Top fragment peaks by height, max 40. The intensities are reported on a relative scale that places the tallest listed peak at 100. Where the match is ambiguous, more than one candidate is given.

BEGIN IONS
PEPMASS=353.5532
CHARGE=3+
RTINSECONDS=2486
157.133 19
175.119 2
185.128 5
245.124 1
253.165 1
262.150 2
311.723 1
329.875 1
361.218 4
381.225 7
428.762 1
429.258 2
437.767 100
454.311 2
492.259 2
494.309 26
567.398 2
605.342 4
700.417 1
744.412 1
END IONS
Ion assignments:
  437.767 y7^2
  494.309 y8^2
  157.133 a2
  381.225 y6^2
  185.128 b2
  361.218 y3
  605.342 y5
  492.259 y4
  175.119 y1
  262.150 y2
  567.398 b5
  429.258 y7-NH3^2
  454.311 b4
  245.124 y2-NH3
  744.412 y6-NH3
  329.875 y8^3
  428.762 y7-H2O^2
ID: ALIRIMVSR
How sure: 0.99
Modified residues: none
Calculated monoisotopic mass: 1057.6430 Da
Error: -4.9 ppm
Intensity explained: 98%
Precursor neutral mass: 1057.638 Da
Order taken from the database: none

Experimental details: Taxon: Homo sapiens. Proteins were subjected to digestion with trypsin. Precursors were fragmented using HCD.